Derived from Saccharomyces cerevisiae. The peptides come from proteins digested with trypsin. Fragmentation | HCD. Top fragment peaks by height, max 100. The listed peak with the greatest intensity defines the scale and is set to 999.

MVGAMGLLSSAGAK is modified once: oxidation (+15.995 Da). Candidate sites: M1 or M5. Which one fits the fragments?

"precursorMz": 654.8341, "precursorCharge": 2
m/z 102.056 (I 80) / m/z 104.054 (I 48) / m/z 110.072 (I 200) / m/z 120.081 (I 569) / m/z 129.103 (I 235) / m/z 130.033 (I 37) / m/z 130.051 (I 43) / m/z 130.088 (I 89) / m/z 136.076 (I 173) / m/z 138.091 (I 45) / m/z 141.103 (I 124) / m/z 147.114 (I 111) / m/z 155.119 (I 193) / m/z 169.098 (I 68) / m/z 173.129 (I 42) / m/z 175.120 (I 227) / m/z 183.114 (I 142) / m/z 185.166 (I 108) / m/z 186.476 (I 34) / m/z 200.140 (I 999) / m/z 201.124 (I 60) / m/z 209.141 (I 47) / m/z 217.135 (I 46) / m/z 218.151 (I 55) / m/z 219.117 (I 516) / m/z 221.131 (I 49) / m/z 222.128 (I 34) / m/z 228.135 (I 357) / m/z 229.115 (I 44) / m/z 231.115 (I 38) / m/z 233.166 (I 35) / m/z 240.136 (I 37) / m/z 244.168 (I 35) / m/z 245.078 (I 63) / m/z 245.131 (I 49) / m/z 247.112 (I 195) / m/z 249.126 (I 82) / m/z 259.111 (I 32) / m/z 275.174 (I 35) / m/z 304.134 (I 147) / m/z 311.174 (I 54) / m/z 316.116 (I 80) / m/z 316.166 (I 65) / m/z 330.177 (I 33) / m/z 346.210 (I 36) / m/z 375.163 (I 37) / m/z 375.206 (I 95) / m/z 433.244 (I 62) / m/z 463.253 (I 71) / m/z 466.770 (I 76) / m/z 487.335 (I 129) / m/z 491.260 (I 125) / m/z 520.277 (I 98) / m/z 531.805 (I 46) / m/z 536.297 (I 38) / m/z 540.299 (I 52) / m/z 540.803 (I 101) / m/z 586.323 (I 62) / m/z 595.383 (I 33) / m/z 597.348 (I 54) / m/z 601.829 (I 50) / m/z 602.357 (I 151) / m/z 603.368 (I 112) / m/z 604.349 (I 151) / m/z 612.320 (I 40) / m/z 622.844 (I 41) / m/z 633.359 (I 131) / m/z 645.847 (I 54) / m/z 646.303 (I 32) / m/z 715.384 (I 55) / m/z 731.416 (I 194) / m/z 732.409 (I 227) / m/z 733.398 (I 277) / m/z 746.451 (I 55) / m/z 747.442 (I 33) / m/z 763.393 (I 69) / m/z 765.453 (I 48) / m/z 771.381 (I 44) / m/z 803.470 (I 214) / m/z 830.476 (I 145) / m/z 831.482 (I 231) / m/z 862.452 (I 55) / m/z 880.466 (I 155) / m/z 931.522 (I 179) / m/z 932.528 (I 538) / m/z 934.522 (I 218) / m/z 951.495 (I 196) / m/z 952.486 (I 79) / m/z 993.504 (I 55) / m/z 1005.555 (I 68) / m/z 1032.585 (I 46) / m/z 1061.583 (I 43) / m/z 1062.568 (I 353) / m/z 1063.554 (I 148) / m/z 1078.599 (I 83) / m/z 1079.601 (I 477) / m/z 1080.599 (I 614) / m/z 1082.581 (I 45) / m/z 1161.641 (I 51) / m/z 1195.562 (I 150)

Site assignment: M1 (M[+15.9949]VGAMGLLSSAGAK). With the modification on M1 there is a fit to b2 at 247.112, y10 at 934.522 and y12 at 1062.568; with it on M5 there is not.

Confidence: very likely, 90%
Peak labels:
mz,ion
104.054,imm(M)
129.103,y1-H2O
130.088,y1-NH3
147.114,y1
183.114,b2-CH4SO
200.140,y2-H2O
201.124,y2-NH3
218.151,y2
219.117,a2
240.136,b3-CH4SO
247.112,b2
275.174,y3
304.134,b3
311.174,b4-CH4SO
346.210,y4
433.244,y5
520.277,y6
612.320,b7-CH4SO
622.844,precursor-CH4SO++
633.359,y7
746.451,y8
803.470,y9
934.522,y10
1005.555,y11
1062.568,y12
1161.641,y13